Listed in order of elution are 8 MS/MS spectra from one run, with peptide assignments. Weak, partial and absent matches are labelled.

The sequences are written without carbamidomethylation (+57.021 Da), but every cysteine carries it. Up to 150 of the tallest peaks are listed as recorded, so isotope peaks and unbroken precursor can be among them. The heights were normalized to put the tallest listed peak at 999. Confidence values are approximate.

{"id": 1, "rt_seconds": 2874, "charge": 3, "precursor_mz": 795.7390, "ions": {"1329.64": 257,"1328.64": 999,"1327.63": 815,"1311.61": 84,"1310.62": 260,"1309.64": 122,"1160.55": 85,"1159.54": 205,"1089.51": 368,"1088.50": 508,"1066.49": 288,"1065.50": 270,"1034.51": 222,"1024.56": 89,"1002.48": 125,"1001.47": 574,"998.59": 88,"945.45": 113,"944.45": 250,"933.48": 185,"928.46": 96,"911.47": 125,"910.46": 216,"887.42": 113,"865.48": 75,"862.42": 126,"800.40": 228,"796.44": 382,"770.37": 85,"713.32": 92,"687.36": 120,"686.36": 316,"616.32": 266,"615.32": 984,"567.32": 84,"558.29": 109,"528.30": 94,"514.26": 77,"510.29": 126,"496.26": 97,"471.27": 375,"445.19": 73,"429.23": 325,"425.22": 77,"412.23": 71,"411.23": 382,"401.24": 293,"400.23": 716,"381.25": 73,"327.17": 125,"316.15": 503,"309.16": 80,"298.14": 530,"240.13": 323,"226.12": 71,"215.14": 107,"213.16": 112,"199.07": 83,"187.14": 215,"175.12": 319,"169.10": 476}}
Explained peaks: none made
Suggested sequence: unknown

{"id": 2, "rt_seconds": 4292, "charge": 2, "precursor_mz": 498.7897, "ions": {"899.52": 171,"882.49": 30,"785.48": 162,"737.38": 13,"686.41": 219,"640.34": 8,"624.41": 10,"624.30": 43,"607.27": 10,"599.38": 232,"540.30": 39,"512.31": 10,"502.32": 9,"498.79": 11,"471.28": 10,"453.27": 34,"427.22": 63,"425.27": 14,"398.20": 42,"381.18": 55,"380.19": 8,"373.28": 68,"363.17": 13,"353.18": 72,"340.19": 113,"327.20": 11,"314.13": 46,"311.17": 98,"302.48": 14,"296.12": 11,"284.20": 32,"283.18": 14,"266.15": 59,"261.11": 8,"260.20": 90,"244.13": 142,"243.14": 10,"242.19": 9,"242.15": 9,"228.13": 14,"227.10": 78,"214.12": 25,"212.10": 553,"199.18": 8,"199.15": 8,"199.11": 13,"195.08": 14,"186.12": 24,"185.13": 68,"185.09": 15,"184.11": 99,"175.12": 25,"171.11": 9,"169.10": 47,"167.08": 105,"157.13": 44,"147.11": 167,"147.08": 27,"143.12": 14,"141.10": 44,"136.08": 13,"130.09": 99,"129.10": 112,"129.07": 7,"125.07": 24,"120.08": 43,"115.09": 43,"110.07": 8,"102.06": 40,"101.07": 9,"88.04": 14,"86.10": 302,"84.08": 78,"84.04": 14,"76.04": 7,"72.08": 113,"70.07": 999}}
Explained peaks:
m/z 70.07: immonium P
m/z 86.10: immonium L/I
m/z 244.13: y3
m/z 72.08: immonium V
m/z 340.19: int(LEP)
m/z 185.13: b2
m/z 157.13: a2
m/z 102.06: immonium E
m/z 284.20: b3
m/z 147.08: y2
m/z 84.04: immonium E-H2O
m/z 327.20: int(VVQ)
m/z 498.79: precursor^2
m/z 624.41: b6
m/z 101.07: immonium Q
m/z 76.04: y1
m/z 129.07: y2-H2O
Suggested sequence: ALVVQLEPAG
Certainty: 0.50

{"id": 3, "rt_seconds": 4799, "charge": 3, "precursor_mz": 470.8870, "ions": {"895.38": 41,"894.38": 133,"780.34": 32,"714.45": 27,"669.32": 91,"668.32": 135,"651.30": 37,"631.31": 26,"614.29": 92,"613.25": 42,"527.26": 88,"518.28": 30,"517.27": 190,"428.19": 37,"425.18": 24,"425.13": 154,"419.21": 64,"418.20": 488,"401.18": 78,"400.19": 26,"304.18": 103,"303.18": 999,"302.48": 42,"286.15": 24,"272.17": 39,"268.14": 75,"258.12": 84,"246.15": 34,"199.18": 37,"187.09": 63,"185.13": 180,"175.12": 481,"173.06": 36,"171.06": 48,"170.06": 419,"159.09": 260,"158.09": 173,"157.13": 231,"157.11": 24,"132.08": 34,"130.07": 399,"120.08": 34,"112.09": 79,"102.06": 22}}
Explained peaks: none made
Suggested sequence: no peptide assigned

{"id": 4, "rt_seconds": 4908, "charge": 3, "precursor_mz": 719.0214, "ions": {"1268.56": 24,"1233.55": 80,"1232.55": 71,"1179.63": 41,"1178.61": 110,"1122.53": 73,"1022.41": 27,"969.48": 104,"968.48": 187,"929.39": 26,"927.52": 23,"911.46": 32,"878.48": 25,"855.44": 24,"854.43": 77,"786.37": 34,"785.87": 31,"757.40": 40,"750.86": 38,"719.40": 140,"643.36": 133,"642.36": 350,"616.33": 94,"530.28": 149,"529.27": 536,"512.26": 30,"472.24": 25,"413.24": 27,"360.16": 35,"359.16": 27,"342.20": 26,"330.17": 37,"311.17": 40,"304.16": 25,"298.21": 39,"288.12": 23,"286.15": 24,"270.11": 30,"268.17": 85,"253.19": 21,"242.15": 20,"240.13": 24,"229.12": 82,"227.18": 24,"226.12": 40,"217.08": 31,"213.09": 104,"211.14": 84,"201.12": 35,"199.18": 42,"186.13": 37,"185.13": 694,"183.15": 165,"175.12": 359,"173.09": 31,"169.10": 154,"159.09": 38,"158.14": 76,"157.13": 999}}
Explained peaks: none made
Suggested sequence: unidentified

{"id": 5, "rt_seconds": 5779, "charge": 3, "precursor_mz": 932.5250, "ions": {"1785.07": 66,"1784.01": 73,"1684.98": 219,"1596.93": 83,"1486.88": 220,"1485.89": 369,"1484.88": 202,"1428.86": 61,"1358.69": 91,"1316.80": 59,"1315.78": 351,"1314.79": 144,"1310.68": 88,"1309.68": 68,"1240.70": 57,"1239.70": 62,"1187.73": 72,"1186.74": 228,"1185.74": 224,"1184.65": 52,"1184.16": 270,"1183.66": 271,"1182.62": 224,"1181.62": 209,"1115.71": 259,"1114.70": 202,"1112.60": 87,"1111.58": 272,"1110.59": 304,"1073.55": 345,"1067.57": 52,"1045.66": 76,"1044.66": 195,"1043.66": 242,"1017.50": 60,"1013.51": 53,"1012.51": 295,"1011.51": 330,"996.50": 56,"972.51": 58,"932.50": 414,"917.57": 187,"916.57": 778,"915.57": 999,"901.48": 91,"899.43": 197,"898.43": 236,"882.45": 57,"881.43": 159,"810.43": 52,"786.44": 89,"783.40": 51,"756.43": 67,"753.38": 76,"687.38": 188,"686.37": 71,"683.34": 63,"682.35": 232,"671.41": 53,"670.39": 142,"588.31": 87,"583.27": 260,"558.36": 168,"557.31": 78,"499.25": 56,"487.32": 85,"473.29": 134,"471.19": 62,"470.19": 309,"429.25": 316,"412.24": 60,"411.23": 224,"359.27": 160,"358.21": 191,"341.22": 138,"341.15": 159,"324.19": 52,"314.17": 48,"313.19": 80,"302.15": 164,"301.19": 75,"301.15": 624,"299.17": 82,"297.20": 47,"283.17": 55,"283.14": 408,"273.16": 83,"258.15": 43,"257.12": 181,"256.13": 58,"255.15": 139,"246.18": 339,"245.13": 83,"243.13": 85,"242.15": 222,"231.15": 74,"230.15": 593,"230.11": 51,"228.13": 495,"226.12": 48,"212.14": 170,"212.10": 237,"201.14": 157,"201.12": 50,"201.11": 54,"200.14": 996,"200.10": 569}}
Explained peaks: none made
Suggested sequence: unassigned
Seems to contain ions of: AGATKPNEEIVAQGLEAAKPFIAQLVK, 3+, precursor 931.86. Ions: b3 200.10, y2 246.18, b4 301.15, y3 359.27, b5 429.25, y4 487.32, y5 558.36, b9 898.43, y8 915.57, b10 1011.51, y9 1043.66, y10 1114.70, b12 1181.62, y11 1185.74, b13 1309.68, y14 1484.88

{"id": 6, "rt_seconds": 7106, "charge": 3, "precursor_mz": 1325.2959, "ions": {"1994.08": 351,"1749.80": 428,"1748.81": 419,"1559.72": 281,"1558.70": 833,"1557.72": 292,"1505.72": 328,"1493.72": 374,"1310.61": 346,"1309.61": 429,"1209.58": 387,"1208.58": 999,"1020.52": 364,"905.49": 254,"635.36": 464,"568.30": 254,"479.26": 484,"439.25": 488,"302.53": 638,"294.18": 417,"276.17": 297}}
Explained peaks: none made
Suggested sequence: unknown

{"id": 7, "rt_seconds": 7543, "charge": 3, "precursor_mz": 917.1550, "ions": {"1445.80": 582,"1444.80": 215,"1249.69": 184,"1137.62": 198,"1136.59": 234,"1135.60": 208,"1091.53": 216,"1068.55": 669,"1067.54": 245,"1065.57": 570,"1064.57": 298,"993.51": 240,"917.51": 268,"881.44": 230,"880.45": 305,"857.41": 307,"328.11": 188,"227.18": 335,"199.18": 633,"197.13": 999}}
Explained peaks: none made
Suggested sequence: no peptide assigned

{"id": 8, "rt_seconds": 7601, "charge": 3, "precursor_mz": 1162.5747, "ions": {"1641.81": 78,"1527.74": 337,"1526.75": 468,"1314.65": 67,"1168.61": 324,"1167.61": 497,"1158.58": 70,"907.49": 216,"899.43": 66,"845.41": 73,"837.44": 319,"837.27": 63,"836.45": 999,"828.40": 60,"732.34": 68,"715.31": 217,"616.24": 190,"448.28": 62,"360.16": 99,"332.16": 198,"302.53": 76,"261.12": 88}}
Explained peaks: none made
Suggested sequence: no reliable match
Seems to contain ions of: QFGGQDVLAELGTATENLNPDFPYAPGFSTLSK, 3+, precursor 1162.24. Ions: y4 448.28, y8 836.45, y9 907.49, b11 1158.58, y11 1167.61, y14 1526.75

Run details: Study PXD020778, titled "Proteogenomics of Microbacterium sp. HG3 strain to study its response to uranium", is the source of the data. Source organism: Microbacterium sp. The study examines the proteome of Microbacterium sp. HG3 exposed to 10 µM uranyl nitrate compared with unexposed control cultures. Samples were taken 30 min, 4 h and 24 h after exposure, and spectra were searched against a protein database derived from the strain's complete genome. Conditions of this sample: strain: HG3. Proteolytic enzyme: trypsin. Data were collected on Q Exactive HF.